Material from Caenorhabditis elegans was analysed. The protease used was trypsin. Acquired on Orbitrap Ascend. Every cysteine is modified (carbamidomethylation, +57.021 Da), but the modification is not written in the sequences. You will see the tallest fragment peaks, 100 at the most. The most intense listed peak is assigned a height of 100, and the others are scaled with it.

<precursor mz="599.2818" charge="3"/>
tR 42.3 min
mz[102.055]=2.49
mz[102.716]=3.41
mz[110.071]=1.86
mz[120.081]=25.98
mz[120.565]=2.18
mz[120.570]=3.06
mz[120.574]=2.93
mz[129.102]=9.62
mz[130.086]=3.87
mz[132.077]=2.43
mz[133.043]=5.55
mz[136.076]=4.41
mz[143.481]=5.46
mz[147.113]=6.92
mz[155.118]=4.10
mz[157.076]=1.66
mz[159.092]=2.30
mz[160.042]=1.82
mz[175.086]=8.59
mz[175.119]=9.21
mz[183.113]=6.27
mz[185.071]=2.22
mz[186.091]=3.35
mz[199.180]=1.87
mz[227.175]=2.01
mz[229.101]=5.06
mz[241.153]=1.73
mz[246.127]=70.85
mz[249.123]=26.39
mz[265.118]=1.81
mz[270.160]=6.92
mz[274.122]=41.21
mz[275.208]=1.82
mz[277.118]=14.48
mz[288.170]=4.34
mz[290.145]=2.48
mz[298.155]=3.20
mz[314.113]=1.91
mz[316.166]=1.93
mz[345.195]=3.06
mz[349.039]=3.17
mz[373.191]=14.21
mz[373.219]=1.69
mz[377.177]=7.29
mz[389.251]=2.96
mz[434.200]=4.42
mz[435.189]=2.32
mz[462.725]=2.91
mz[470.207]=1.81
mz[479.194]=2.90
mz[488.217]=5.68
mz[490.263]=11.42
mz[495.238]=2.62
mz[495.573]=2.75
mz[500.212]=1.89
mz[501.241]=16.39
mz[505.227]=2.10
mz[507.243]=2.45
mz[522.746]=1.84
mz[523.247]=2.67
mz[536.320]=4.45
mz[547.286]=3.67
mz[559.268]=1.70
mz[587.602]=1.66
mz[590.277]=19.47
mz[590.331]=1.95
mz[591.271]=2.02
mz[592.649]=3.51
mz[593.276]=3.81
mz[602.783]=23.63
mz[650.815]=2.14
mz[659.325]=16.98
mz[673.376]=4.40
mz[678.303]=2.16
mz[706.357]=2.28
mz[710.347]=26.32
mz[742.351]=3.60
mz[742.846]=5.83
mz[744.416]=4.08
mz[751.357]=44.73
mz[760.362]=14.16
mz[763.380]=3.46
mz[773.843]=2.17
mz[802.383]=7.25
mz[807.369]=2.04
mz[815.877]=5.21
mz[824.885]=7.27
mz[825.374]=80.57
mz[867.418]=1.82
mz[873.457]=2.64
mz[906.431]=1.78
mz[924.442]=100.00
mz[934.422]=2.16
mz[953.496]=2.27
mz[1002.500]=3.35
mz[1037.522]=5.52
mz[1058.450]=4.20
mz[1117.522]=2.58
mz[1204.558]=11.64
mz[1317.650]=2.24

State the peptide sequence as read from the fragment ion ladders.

The precursor m/z of 599.2818 at charge 3+ translates to a neutral mass of 1794.824 Da.

Reading from the C-terminal end, the y series starts at water plus a proton (19.018):
y1 147.113: +128.095 = K
y2 275.208: +128.095 = K
y3 389.251: +114.043 = N
y4 536.320: +147.069 = F
y5 673.376: +137.056 = H
y6 744.416: +71.040 = A
y7 873.457: +129.041 = E
y8 1002.500: +129.043 = E
y9 1117.522: +115.022 = D
y10 1204.558: +87.036 = S
y11 1317.650: +113.092 = L/I
Step from the final y ion to the whole peptide (MH+): 478.18 = a gap (residues unknown)

b fragments, read from the N-terminus, starting with one proton (1.007):
b2 277.118: +276.111 = perhaps E + F (order unknown)
b 479.194: +202.076 = perhaps A + M, or D + S, or T + T (order unknown)

What the steps support is <276.111><202.076>LSDEEAHFNKK; they leave the rest open. Any L could be I.

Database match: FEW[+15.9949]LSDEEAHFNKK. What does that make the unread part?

276.111: FE, 276.111 by calculation
202.076: W[+15.9949], 202.074 by calculation
The whole peptide comes to 1794.821 Da, against 1794.824 measured.

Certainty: 0.90
Peak labels:
102.055 → immonium E
110.071 → immonium H
120.081 → immonium F
129.102 → y1-H2O
130.086 → y1-NH3
147.113 → y1
159.092 → immonium W
249.123 → a2
275.208 → y2
277.118 → b2
389.251 → y3
479.194 → b3
507.243 → y12(3+)
536.320 → y4
559.268 → y9(2+)
593.276 → precursor-H2O(3+)
602.783 → y10(2+)
650.815 → y11-NH3(2+)
659.325 → y11(2+)
673.376 → y5
744.416 → y6
751.357 → y12-H2O(2+)
760.362 → y12(2+)
815.877 → y13-H2O(2+)
824.885 → y13(2+)
873.457 → y7
1002.500 → y8
1117.522 → y9
1204.558 → y10
1317.650 → y11